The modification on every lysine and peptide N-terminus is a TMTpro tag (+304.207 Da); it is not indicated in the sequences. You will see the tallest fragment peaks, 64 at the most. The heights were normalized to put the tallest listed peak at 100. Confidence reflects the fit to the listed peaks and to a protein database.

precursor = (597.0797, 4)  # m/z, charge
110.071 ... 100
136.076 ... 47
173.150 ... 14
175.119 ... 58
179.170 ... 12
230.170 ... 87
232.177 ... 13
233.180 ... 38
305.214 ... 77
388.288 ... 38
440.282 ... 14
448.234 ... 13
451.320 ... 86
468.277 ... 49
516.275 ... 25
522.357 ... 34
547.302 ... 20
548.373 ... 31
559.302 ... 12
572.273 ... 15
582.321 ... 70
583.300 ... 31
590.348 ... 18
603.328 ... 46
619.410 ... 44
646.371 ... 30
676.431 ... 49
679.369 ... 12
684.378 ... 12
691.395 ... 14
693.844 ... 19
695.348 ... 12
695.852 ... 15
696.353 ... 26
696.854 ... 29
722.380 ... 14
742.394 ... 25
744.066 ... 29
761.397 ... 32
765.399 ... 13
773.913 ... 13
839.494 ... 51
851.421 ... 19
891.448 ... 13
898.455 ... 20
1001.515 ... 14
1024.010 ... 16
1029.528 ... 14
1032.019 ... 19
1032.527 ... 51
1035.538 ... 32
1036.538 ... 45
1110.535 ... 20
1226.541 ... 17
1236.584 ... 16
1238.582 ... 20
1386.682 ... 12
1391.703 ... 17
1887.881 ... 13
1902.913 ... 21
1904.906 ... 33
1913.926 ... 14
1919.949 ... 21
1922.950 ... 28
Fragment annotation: 451.320 (y1 +K) | 522.357 (y2 +A) | 619.410 (y3 +P) | 676.431 (y4 +G) | 839.494 (y5 +Y) | 468.277 (b1 +Y) | 583.300 (b2 +D) | 773.913 (b7++) | 516.275 (b7+++) | 722.380 (b3-NH3) | 851.421 (b4-NH3) | 765.399 (b7-NH3++) | 440.282 (a1) | 136.076 (imm(Y)) | 305.214 (cleaved tag)
Proposed sequence: YDREMKDYGPAK
Reliability: 99%
Modifications: only the fixed ones
Theoretical neutral mass: 2384.2980 Da
Error: -3.5 ppm
Matched intensity: 30%
Bond coverage: 7 of 11
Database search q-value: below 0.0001
Species: Homo sapiens
Neutral mass: 2384.290 Da

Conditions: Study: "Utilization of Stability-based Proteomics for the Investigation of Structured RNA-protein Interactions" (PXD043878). In terms of species, the sample is from Homo sapiens. The protease here was trypsin. Note that the data were acquired on Orbitrap Exploris 480 with HCD fragmentation.